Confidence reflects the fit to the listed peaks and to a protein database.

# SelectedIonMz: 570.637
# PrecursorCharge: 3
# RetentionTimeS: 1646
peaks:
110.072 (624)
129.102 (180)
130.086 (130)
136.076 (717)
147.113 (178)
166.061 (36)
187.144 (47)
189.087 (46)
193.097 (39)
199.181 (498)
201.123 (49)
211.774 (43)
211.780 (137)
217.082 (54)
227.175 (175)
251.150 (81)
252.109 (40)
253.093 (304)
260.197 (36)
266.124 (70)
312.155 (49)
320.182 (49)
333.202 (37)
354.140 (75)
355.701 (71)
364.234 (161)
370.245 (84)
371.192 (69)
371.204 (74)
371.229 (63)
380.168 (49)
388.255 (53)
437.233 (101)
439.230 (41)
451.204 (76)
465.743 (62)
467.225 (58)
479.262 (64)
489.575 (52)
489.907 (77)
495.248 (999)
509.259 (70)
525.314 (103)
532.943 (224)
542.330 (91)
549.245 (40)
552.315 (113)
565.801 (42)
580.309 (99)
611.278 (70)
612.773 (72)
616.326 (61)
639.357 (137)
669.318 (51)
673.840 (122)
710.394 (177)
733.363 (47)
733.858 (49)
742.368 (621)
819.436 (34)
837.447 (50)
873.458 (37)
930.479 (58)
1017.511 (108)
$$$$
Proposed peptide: IIHDTLSGYANHQIK (99%)
Formula: C76H120N22O23
Calculated mass: 1708.8897 Da
Taxon: Bacillus subtilis
Peak assignments:
147.113,y1
260.197,y2
388.255,y3
525.314,y4
639.357,y5
320.182,y5 2+
710.394,y6
355.701,y6 2+
873.458,y7
437.233,y7 2+
930.479,y8
465.743,y8 2+
1017.511,y9
509.259,y9 2+
565.801,y10 2+
616.326,y11 2+
673.840,y12 2+
742.368,y13 2+
495.248,y13 3+
532.943,y14 3+
227.175,b2
364.234,b3
479.262,b4
580.309,b5
837.447,b8
129.102,y1-H2O
130.086,y1-NH3
370.245,y3-H2O
371.229,y3-NH3
733.363,y13-H2O 2+
733.858,y13-NH3 2+
819.436,b8-H2O
199.181,a2
552.315,a5
189.087,internal DT-CO
201.123,internal LS
217.082,internal DT
251.150,internal IH
252.109,internal NH
253.093,internal HD
266.124,internal HQ
354.140,internal HDT
380.168,internal NHQ
451.204,internal ANHQ
467.225,internal IHDT
110.072,immonium H
136.076,immonium Y

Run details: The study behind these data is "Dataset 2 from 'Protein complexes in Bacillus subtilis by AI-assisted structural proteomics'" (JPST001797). Organism of origin: Bacillus subtilis subsp. subtilis str. 168. Whole-cell crosslinking mass spectrometry maps protein-protein interactions in Bacillus subtilis. Cells were crosslinked in suspension with the cleavable crosslinker DSSO, lysed, and this dataset covers the cell debris (insoluble) proteome, digested, enriched and fractionated by strong cation exchange and peptide size exclusion chromatography. Interactions were used to validate AlphaFold-Multimer structural models. Recorded for this sample: strain: 168; material: cell debris (insoluble fraction); treatment: in-cell crosslinking with DSSO; fraction: SCX 14. The protease used was trypsin. Which instrument? Q Exactive HF.